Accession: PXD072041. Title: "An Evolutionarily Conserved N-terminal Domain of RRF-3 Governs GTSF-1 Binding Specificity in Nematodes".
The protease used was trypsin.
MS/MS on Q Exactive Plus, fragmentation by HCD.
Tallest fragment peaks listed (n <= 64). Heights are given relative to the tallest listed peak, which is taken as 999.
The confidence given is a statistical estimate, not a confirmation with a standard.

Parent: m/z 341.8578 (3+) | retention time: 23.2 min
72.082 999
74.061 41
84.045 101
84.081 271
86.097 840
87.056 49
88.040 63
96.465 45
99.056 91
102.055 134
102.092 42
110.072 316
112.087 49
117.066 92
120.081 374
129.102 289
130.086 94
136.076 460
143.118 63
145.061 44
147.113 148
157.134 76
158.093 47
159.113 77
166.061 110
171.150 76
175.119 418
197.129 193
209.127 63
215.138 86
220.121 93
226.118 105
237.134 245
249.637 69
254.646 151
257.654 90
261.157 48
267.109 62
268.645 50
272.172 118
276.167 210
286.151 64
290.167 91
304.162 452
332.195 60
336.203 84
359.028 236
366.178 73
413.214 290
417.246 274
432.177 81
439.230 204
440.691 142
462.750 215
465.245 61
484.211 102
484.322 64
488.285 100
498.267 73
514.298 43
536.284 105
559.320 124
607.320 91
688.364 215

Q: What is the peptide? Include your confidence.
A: VVHEAAIER (99%)

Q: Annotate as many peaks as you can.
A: y1 (175.12), y2 (304.16), y3 (417.25), y3^2+ (209.13), y4 (488.29), y5 (559.32), y6 (688.36), y7^2+ (413.21), y8^2+ (462.75), b3 (336.20), b4 (465.25), b5 (536.28), b5^2+ (268.65), b6 (607.32), y1-NH3 (158.09), y2-H2O (286.15), a2 (171.15), internal VH (237.13), internal HE (267.11), internal VHE (366.18), immonium V (72.08), immonium E-H2O (84.05), immonium L/I (86.10), immonium E (102.06), immonium H (110.07), immonium R-NH3 (112.09)

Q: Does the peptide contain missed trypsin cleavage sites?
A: No missed sites.